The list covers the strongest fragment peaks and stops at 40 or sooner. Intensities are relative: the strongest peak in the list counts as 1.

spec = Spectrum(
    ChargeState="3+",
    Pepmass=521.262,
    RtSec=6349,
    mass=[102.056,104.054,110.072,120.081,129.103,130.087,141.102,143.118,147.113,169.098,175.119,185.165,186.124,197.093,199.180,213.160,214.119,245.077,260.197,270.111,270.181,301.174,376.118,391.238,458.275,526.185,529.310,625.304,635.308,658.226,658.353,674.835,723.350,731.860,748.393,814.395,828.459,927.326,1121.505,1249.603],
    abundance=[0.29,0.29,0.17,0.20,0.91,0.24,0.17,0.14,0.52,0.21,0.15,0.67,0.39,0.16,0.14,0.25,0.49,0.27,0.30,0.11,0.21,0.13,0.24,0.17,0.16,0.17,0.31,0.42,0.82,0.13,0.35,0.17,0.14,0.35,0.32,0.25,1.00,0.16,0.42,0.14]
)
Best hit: VNVKN(deam)EEIDEMIK (prob. 98%)
Mods: deamidation on N5; Molecular formula: C66H112N16O25S; Observed mass: 1560.764 Da; Order taken from the database: N5-E7, D9-E10
Fragment assignments:
imm(E) 102.056
imm(M) 104.054
y1-H2O 129.103
y1-NH3 130.087
y1 147.113
a2 186.124
b2-NH3 197.093
b2 214.119
int(N(deam)E) 245.077
y2 260.197
int(DEM) 376.118
y3 391.238
y10^2+ 625.304
y5 635.308
y11^2+ 674.835
y12-NH3^2+ 723.350
y12^2+ 731.860
y6 748.393
b7 814.395
y9 1121.505
y10 1249.603

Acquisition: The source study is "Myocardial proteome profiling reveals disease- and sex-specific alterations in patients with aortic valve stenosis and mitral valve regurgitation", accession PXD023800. Sampled organism(s): Homo sapiens. The sample: run type: pooled QC; method: Q Exactive HF-X, label-free data-dependent acquisition, unfractionated. The enzyme used for digestion was trypsin. The peptide ions were fragmented by HCD.